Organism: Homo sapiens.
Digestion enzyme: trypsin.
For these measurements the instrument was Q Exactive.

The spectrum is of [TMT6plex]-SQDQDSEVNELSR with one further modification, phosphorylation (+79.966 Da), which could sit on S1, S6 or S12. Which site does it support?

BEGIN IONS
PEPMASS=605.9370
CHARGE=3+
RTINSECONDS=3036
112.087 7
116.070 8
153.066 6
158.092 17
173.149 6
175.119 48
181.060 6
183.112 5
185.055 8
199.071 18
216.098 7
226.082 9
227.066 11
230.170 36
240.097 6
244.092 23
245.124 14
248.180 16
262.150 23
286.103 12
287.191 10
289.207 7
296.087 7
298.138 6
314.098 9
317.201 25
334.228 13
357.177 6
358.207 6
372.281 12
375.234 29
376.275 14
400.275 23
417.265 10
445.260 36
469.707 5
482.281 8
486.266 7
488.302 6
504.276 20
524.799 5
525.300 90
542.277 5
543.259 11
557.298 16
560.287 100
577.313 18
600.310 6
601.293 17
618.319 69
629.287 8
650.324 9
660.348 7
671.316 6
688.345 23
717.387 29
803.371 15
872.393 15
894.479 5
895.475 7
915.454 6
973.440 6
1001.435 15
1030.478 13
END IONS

The observation of b1 at 317.201, b2 at 445.260 and b3 at 560.287 is consistent with S6 and inconsistent with S1. When tested against y3 at 375.234, y5 at 618.319 and y6 at 717.387, the placement at S6 holds and the placement at S12 does not. The location is S6: [TMT6plex]-SQDQDS[Phospho]EVNELSR.

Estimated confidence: 99%
Annotated peaks:
mz,ion
175.119,y1
262.150,y2
375.234,y3
504.276,y4
618.319,y5
717.387,y6
317.201,b1
445.260,b2
560.287,b3
688.345,b4
803.371,b5
158.092,y1-NH3
245.124,y2-NH3
358.207,y3-NH3
486.266,y4-H2O
600.310,y5-H2O
601.293,y5-NH3
915.454,y8-H3PO4
1030.478,y9-H3PO4
542.277,b3-H2O
543.259,b3-NH3
671.316,b4-NH3
872.393,b6-H3PO4
1001.435,b7-H3PO4
289.207,a1
417.265,a2
660.348,a4
216.098,QD-CO internal
244.092,QD internal
357.177,NEL internal
112.087,imm R-NH3
230.170,tag ion